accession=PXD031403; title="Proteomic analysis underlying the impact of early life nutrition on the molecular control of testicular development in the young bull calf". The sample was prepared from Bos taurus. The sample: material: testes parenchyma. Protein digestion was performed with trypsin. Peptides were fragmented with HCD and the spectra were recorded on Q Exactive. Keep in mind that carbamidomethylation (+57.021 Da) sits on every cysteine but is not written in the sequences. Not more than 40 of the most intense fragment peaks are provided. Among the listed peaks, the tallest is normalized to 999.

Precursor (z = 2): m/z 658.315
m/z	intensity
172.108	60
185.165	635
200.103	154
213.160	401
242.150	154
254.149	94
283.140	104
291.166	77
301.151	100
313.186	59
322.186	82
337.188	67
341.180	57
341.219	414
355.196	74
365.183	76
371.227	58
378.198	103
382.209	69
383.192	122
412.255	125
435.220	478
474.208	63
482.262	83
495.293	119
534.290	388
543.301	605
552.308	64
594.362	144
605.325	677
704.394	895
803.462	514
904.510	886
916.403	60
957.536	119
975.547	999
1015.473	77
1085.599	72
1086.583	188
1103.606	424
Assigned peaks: y7 at 916.403, y8 +V at 1015.473, b3 +NSV at 301.151, b3-H2O at 283.140, b4-H2O at 382.209, b4-NH3 at 383.192
Best hit: NSVVTQDDYFK
P(correct): 60%
Neutral mass: 1314.615 Da
Likely co-fragmented peptide: VLQATVVAVGSGSK, 2+, precursor 658.38. Ions: b2 at 213.160, y3 at 291.166, b3 at 341.219, y4 at 378.198, b4 at 412.255, y5 at 435.220, y6 at 534.290, y7 at 605.325, y8 at 704.394, y9 at 803.462, y10 at 904.510, y11 at 975.547, y12 at 1103.606